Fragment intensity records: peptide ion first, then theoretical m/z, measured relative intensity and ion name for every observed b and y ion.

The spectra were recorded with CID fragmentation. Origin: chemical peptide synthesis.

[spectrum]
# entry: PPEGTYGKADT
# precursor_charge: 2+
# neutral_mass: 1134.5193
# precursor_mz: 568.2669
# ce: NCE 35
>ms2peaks
195.11, 1 b2
235.09, 2 y2
246.13, 1 y5^2
306.13, 2 y3
324.16, 3 b3
327.66, 1 y6^2
378.18, 1 y7^2
381.18, 1 b4
406.69, 1 y8^2
415.71, 2 b8^2
434.22, 2 y4
451.22, 19 b9^2
471.21, 1 y9^2
482.22, 3 b5
491.25, 5 y5
508.74, 100 b10^2
519.74, 40 y10^2
645.29, 4 b6
654.31, 3 y6
702.31, 5 b7
755.36, 1 y7
812.38, 7 y8
830.40, 20 b8
901.44, 5 b9
941.42, 4 y9
1016.47, 1 b10
1038.47, 7 y10

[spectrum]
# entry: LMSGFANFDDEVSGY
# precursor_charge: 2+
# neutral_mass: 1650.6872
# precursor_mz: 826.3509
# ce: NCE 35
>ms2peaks
239.10, 4 y2
245.13, 1 b2
326.13, 31 y3
332.16, 3 b3
389.19, 1 b4
425.20, 10 y4
536.25, 12 b5
554.25, 6 y5
607.29, 20 b6
669.27, 13 y6
721.33, 27 b7
784.30, 52 y7
868.40, 33 b8
931.37, 51 y8
983.43, 15 b9
1045.41, 35 y9
1098.46, 8 b10
1116.45, 22 y10
1227.50, 27 b11
1263.52, 3 y11
1320.54, 7 y12
1326.57, 100 b12
1407.57, 1 y13
1413.60, 32 b13
1470.62, 17 b14
1538.61, 1 y14

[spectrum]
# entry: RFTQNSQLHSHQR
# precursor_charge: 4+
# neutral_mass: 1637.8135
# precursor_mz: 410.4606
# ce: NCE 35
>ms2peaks
147.42, 1 y3^3
175.12, 2 y1
176.43, 1 y4^3
203.12, 2 b3^2
220.62, 1 y3^2
222.11, 1 y5^3
259.81, 1 y6^3
264.14, 4 y4^2
267.15, 13 b4^2
302.49, 1 y7^3
303.18, 4 y2
304.18, 18 b2
324.17, 12 b5^2
331.51, 12 y8^3
332.67, 14 y5^2
367.68, 22 b6^2
369.52, 9 y9^3
371.52, 2 b9^3
389.21, 48 y6^2
400.54, 2 b10^3
405.22, 20 b3
431.71, 4 b7^2
440.24, 6 y3
453.24, 37 y7^2
488.25, 7 b8^2
488.91, 2 b12^3
494.91, 3 y12^3
496.75, 59 y8^2
533.28, 20 b4
553.78, 100 y9^2
556.78, 1 b9^2
647.33, 9 b5
664.33, 1 y5
668.33, 1 y11^2
734.36, 1 b6

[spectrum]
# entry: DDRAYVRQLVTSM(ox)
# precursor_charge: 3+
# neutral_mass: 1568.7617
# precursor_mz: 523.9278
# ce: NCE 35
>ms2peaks
166.05, 10 y1
194.08, 1 b3^2
231.06, 2 b2
253.09, 12 y2
311.14, 1 b5^2
354.13, 26 y3
387.16, 1 b3
438.72, 12 b7^2
453.20, 7 y4
458.20, 20 b4
475.26, 2 y8^2
559.29, 30 b9^2
566.29, 1 y5
608.83, 68 b10^2
621.26, 4 b5
659.35, 82 b11^2
670.36, 3 y11^2
694.34, 18 y6
702.87, 100 b12^2
720.33, 9 b6
727.87, 1 y12^2
850.45, 1 y7
876.43, 1 b7
949.51, 1 y8
1117.57, 1 b9

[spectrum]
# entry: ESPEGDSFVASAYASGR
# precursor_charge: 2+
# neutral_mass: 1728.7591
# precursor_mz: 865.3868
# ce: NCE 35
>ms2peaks
314.13, 1 b3
319.17, 4 y3
390.21, 7 y4
441.23, 1 y9^2
443.18, 1 b4
500.20, 1 b5
553.27, 13 y5
558.28, 1 y11^2
615.23, 2 b6
624.31, 10 y6
644.30, 1 y13^2
702.26, 2 b7
711.34, 24 y7
757.35, 100 y15^2
782.38, 36 y8
800.87, 4 y16^2
849.33, 5 b8
881.45, 18 y9
948.39, 9 b9
1019.43, 6 b10
1028.52, 9 y10
1106.46, 3 b11
1115.55, 11 y11
1177.50, 3 b12
1230.57, 3 y12
1287.60, 8 y13
1340.56, 3 b13
1411.60, 2 b14
1416.64, 1 y14
1498.63, 1 b15
1513.69, 1 y15
1555.65, 1 b16

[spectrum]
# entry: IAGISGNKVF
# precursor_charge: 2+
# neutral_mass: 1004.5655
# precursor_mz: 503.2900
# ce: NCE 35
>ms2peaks
166.09, 21 y1
185.13, 12 b2
242.15, 17 b3
265.15, 8 y2
326.18, 1 y6^2
355.23, 22 b4
371.22, 5 b8^2
382.72, 1 y7^2
393.25, 3 y3
411.23, 7 y8^2
420.75, 26 b9^2
442.27, 8 b5
446.75, 6 y9^2
507.29, 1 y4
564.31, 27 y5
613.33, 2 b7
651.35, 100 y6
741.43, 25 b8
764.43, 4 y7
821.45, 38 y8
840.49, 58 b9
892.49, 6 y9